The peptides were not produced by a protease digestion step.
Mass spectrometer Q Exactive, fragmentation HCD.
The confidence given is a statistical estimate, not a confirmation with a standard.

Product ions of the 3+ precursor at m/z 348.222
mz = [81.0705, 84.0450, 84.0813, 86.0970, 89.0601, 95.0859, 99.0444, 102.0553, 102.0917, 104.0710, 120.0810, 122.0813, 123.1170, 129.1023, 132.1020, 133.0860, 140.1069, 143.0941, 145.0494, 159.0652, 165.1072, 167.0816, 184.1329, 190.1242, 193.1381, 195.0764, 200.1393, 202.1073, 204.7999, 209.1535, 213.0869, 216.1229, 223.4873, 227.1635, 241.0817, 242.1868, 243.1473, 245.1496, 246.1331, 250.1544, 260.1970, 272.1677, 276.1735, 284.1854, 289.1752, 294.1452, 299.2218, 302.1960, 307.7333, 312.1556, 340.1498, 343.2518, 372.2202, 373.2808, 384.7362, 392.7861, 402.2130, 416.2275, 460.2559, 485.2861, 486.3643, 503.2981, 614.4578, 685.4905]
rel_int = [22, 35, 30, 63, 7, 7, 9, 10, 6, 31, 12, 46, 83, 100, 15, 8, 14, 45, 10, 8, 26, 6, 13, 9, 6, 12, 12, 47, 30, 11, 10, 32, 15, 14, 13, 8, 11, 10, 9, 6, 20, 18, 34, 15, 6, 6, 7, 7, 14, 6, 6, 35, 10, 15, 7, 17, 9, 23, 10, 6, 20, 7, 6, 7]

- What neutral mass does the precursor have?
  In daltons, 1041.644, from (m/z − 1.00728) × 3.

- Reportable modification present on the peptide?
  No, there is none to report.

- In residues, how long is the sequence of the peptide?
  9 amino acid residues.

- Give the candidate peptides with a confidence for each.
  EEVAKLLKL [0.99]

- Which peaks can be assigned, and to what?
  132.1020	y1
260.1970	y2
373.2808	y3
486.3643	y4
614.4578	y5
307.7333	y5++
685.4905	y6
343.2518	y6++
392.7861	y7++
242.1868	y2-H2O
299.2218	y5-NH3++
241.0817	b2-H2O
340.1498	b3-H2O
102.0553	a1
84.0450	imm. E-H2O
84.0813	imm. K-NH3
86.0970	imm. L/I

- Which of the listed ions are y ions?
  y1, y2, y3, y4, y5, y6 and y7.

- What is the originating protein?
  Histidine--tRNA ligase, cytoplasmic (HARS1, P12081), residues 33 to 41.